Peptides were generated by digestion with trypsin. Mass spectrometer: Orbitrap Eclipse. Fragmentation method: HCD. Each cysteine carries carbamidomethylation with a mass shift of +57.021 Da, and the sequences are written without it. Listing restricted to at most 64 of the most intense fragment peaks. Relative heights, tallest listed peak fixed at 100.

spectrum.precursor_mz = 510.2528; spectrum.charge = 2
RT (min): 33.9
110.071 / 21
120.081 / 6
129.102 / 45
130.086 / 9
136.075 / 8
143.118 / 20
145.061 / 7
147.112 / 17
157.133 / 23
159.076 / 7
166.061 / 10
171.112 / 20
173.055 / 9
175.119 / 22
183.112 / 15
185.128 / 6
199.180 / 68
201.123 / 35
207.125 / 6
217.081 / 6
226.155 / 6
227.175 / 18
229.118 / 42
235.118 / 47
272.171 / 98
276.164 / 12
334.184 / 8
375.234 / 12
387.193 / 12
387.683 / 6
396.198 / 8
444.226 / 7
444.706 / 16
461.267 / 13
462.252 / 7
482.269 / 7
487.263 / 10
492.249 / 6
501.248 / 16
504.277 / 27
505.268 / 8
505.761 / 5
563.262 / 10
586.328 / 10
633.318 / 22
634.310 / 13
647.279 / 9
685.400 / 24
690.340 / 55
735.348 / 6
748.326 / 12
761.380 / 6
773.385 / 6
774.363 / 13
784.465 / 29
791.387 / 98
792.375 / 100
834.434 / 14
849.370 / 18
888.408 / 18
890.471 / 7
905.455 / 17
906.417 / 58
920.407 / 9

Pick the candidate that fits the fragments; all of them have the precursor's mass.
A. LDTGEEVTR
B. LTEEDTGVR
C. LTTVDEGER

Option: A; peptide: LDTGEEVTR. In terms of matched b and y ions, the counts are 10 for A, 2 for B and 2 for C.

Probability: 99%
Assignments: 175.119 y1, 201.123 a2, 229.118 b2, 276.164 y2, 375.234 y3, 387.683 y7-NH3++, 396.198 y7++, 444.706 y8-H2O++, 501.248 p-H2O++, 504.277 y4, 633.318 y5, 690.340 y6, 774.363 y7-NH3, 791.387 y7, 888.408 y8-H2O, 906.417 y8